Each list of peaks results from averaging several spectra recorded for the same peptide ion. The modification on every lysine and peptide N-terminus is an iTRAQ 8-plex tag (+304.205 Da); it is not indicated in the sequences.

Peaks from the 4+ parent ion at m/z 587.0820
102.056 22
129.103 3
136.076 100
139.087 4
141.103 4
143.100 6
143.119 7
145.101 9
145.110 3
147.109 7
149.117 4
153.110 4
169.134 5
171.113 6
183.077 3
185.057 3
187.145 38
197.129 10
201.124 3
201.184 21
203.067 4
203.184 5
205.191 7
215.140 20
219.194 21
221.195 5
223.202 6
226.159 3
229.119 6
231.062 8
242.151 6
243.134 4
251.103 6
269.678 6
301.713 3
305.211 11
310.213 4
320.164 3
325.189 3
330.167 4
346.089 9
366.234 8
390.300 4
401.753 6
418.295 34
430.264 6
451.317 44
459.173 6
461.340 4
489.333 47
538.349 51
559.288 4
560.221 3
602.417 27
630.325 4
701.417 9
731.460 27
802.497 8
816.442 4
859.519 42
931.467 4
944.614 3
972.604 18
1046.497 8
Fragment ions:
- 102.056: Imm-E
- 136.076: Imm-Y
- 143.119: int. GL-28
- 171.113: int. GL
- 187.145: int. LT-28
- 197.129: int. LT-18
- 201.124: int. LD-28
- 203.067: int. DD-28
- 215.140: int. LT
- 226.159: y_1^2+
- 229.119: int. LD
- 231.062: int. DD
- 242.151: int. AGL
- 243.134: int. LE
- 251.103: int. YS
- 269.678: y_2^2+
- 305.211: intact tag
- 330.167: int. TLD
- 346.089: int. DDD
- 390.300: a_1
- 418.295: b_1
- 451.317: y_1
- 459.173: int. LDDD
- 461.340: a_2
- 489.333: b_2
- 538.349: y_2
- 602.417: b_3
- 701.417: y_3
- 731.460: b_4
- 802.497: b_5
- 816.442: y_4
- 859.519: b_6
- 931.467: y_5
- 944.614: a_7
- 972.604: b_7
- 1046.497: y_6
Leading candidate: LALEAGLLTLDDDYSK - 99%
Modifications: only the fixed ones; Theoretical neutral mass: 2344.2987 Da; Share of listed intensity explained: 79%; From protein: D-serine dehydratase (dsdA, P00926); Organism: Escherichia coli

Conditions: organism=Escherichia coli. Fragmentation was done with HCD.